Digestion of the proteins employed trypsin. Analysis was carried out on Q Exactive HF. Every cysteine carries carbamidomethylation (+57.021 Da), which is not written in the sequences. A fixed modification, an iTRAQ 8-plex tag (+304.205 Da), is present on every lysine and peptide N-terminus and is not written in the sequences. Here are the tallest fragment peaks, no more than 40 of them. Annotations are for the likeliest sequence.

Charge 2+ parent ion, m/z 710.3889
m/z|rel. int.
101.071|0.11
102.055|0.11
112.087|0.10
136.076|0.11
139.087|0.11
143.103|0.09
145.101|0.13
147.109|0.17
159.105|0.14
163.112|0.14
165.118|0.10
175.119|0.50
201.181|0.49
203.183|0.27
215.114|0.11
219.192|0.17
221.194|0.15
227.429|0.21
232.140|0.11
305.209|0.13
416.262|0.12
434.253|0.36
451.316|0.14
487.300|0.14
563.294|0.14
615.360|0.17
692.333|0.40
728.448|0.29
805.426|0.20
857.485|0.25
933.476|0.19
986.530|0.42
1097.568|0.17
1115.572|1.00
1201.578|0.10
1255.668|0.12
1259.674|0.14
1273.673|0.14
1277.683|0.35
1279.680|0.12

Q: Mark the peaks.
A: 175.119 y1 +R, 232.140 y2 +G, 416.262 y4 +AL, 487.300 y5 +A, 615.360 y6 +Q, 728.448 y7 +L, 857.485 y8 +E, 986.530 y9 +E, 434.253 b1 +E, 563.294 b2 +E, 692.333 b3 +E, 805.426 b4 +L, 933.476 b5 +Q, 215.114 y2-NH3, 101.071 Imm-Q, 102.055 Imm-E, 112.087 Imm-R-NH3

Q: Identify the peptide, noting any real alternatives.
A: EEELQAALGR
Assignment confidence: 99%

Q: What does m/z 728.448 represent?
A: m/z 728.448, ion y7, the last 7 residues (LQAALGR), charge 1+.

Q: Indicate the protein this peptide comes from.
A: Myosin-11 (MYH11, A0A452E5B5), residues 1089 to 1098; the same sequence is also encoded elsewhere (other genes: 1).